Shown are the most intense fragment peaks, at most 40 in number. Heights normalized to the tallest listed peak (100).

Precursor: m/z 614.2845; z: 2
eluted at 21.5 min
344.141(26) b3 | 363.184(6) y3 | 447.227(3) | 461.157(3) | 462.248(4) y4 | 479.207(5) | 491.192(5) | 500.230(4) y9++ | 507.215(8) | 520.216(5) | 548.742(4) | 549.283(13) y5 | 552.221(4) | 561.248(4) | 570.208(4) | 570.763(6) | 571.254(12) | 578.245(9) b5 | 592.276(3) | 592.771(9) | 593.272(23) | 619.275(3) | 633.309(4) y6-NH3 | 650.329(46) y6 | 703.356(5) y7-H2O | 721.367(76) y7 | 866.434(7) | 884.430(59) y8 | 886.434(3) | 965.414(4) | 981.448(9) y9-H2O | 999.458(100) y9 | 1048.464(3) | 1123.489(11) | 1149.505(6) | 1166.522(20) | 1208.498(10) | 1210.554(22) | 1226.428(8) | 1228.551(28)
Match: DLDYATSVTDK
How sure: high, 99%
Not ruled out: n/a
Mods: none; Chemical formula: C52H82N12O22; Error: -9.9 ppm; Cleavages seen: 7 of 10; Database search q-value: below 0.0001; Residues the ladder does not order: D1-L2, T9-K11

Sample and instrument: Sample origin: Periconia digitata. Sample details: strain: Y3 (CNCM I-4278); material: mycelium. Digestion protease: trypsin. Recorded on timsTOF Pro.